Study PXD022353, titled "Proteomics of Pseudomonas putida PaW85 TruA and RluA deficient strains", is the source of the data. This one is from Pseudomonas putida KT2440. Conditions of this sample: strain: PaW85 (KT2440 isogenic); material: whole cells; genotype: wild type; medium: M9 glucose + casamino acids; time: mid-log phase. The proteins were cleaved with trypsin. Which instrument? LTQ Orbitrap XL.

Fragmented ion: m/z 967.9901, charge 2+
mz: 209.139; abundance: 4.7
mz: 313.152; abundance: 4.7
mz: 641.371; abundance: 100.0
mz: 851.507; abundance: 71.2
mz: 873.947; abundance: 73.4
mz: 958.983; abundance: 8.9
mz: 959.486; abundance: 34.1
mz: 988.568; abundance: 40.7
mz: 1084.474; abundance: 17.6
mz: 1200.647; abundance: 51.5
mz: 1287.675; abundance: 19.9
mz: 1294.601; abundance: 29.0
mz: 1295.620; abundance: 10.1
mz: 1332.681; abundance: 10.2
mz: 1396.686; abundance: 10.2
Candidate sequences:
1. TSPSQFSPDHPIPIQQR (prob. 90%)
PTMs: none
Precursor error: +0.5 ppm
Intensity explained: 86%
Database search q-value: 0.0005
Precursor neutral mass: 1933.966 Da
Annotation:
mz: 209.139; abundance: 4.7; annotation: none
mz: 313.152; abundance: 4.7; annotation: int. PSQ
mz: 641.371; abundance: 100.0; annotation: y5
mz: 851.507; abundance: 71.2; annotation: y7
mz: 873.947; abundance: 73.4; annotation: y15++
mz: 958.983; abundance: 8.9; annotation: p-H2O++
mz: 959.486; abundance: 34.1; annotation: none
mz: 988.568; abundance: 40.7; annotation: y8
mz: 1084.474; abundance: 17.6; annotation: b10
mz: 1200.647; abundance: 51.5; annotation: y10
mz: 1287.675; abundance: 19.9; annotation: y11
mz: 1294.601; abundance: 29.0; annotation: b12
mz: 1295.620; abundance: 10.1; annotation: none
mz: 1332.681; abundance: 10.2; annotation: none
mz: 1396.686; abundance: 10.2; annotation: none